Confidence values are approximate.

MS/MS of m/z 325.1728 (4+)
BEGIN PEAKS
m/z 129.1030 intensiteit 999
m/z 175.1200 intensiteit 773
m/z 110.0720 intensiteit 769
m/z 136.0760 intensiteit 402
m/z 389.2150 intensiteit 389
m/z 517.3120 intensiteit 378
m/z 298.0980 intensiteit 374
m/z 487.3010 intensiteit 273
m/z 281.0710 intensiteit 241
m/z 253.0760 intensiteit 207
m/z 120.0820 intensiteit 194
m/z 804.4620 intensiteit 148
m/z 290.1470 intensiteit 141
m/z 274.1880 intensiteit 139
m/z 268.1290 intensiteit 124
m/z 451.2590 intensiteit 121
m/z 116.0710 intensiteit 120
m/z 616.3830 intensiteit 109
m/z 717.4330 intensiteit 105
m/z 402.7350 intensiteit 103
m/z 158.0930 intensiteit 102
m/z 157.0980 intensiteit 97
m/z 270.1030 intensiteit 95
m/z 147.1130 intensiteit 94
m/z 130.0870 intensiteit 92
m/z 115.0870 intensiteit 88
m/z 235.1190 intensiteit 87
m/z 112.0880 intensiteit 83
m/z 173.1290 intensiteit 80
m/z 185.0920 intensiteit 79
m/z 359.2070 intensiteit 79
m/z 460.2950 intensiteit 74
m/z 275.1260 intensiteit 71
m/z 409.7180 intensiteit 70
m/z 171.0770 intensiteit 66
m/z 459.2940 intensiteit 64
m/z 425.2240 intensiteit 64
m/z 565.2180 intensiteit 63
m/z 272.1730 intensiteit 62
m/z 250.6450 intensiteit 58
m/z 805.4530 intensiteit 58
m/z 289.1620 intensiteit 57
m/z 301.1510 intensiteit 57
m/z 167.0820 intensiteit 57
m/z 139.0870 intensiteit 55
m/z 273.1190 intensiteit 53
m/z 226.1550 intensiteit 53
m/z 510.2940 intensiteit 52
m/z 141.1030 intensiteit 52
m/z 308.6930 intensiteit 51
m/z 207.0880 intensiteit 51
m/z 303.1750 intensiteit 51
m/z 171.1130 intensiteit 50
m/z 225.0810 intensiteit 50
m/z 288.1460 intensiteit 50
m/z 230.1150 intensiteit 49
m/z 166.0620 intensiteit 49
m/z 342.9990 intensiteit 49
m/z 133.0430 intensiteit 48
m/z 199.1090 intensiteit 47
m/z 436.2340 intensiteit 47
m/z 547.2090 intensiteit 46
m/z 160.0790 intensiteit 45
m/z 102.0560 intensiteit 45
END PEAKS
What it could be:
1) VC(cam)HPSTVKVDR, 99%
PTMs: carbamidomethylation on C2; Formula: C54H92N18O17S; Mass error: +1.0 ppm; Intensity explained: 39%; Bond coverage: 8 of 10; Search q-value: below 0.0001; Protein: Anthranilate synthase component I (trp-2, F5HB18); Neutral mass: 1296.662 Da; Stretches of unproven order: V1-H3
Assigned peaks:
- y1, 175.12
- y2, 290.15
- y3, 389.22
- y4, 517.31
- y5, 616.38
- y5^2, 308.69
- y6, 717.43
- y7, 804.46
- y7^2, 402.74
- y8^2, 451.26
- y1-NH3, 158.09
- y2-NH3, 273.12
- y4-NH3^2, 250.65
- immonium H, 110.07
- immonium R-NH3, 112.09
- immonium C(cam), 133.04

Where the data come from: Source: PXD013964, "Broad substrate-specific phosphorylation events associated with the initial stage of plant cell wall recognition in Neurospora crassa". Material from Neurospora crassa was analysed. Experimental condition: strain: FGSC 2489; genotype: wild type; medium: Vogel's salts, pre-grown on 2% sucrose; treatment: cellobiose; dose: 0.5%; time: 2 minute. Digestion protease: trypsin. For these measurements the instrument was Q Exactive.